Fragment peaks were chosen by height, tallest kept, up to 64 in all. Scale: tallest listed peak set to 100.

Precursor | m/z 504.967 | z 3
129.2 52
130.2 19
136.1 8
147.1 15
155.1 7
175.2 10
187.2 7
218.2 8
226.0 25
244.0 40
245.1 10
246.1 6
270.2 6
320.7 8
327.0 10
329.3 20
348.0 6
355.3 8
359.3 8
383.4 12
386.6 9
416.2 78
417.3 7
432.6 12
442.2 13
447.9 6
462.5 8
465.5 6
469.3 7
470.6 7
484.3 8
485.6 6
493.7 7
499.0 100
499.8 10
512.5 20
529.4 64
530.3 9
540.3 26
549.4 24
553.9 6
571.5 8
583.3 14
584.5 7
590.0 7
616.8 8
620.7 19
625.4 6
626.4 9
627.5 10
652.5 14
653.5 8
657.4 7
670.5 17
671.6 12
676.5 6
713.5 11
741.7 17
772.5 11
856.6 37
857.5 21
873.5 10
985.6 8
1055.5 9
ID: RIIEASADKLGIAR, 0.99
Formula: C65H117N21O20 | Calculated mass: 1511.8784 Da | Share of listed intensity explained: 53% | Source protein: Beta-ketoacyl-[acyl-carrier-protein] synthase III (fabH, A0A1S1P7V4) | Residues: 258-271 | Taxon: Methylorubrum extorquens | Measured neutral mass: 1511.879 Da
Fragment matches:
129.2 52 a1
130.2 19 ?
136.1 8 ?
147.1 15 ?
155.1 7 ?
175.2 10 y1
187.2 7 ?
218.2 8 ?
226.0 25 ?
244.0 40 ?
245.1 10 ?
246.1 6 ?
270.2 6 b2
320.7 8 ?
327.0 10 ?
329.3 20 ?
348.0 6 ?
355.3 8 a3
359.3 8 y3
383.4 12 b3
386.6 9 ?
416.2 78 y4
417.3 7 y4 iso1
432.6 12 ?
442.2 13 ?
447.9 6 ?
462.5 8 ?
465.5 6 ?
469.3 7 ?
470.6 7 ?
484.3 8 ?
485.6 6 ?
493.7 7 ?
499.0 100 precursor-H2O^3
499.8 10 ?
512.5 20 b4
529.4 64 y5
530.3 9 y5 iso1
540.3 26 ?
549.4 24 b10^2
553.9 6 ?
571.5 8 ?
583.3 14 ?
584.5 7 ?
590.0 7 ?
616.8 8 ?
620.7 19 ?
625.4 6 ?
626.4 9 ?
627.5 10 ?
652.5 14 b6-H2O
653.5 8 ?
657.4 7 y6
670.5 17 b6
671.6 12 ?
676.5 6 ?
713.5 11 ?
741.7 17 b7
772.5 11 y7
856.6 37 b8
857.5 21 b8 iso1
873.5 10 ?
985.6 8 ?
1055.5 9 ?

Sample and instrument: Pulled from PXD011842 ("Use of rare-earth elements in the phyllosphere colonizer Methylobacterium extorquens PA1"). Material from Methylorubrum extorquens PA1 was analysed. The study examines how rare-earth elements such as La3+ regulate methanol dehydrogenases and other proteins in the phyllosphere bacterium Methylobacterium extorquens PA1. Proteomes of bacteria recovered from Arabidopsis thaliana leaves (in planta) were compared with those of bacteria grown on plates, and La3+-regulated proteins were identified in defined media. Experimental condition: strain: PA1; material: bacterial cells. The peptides result from digestion with trypsin. The measurements used Orbitrap Fusion as the mass spectrometer and HCD for fragmentation. MS2 resolution: low (0.5 m/z tolerance).